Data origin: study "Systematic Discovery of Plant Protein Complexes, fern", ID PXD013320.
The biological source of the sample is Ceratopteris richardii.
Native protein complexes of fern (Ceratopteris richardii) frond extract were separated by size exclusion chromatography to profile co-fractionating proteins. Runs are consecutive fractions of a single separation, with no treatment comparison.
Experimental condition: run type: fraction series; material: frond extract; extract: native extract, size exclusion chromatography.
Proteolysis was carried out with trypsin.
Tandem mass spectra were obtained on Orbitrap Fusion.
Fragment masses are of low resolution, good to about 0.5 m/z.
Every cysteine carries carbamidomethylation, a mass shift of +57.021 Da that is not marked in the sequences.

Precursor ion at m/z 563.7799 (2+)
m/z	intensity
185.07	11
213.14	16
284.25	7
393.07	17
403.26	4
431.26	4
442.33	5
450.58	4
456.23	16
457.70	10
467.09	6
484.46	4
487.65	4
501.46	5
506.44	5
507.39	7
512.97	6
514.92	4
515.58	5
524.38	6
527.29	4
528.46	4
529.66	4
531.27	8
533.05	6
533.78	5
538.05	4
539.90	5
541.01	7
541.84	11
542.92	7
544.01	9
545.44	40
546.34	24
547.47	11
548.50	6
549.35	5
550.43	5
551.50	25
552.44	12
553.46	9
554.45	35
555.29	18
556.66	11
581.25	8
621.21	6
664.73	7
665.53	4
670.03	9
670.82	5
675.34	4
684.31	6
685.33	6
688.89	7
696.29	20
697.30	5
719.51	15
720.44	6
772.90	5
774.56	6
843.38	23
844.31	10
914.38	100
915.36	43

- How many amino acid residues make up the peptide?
  10 residues in total.

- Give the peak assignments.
  - y4, 524.38
- y5 +G, 581.25
- y6 +D, 696.29
- y7 +F, 843.38
- y8 +A, 914.38
- y8++, 457.70
- b2 +IV, 213.14
- b3 +A, 284.25
- b4 +F, 431.26
- a2, 185.07
- a4, 403.26
- precursor-H2O++, 554.45
- y6 13C, 697.30
- y7 13C, 844.31
- y8 13C, 915.36

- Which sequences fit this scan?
  IVAFDGDFSR (secure)

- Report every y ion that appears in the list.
  y4, y5, y6, y7 and y8.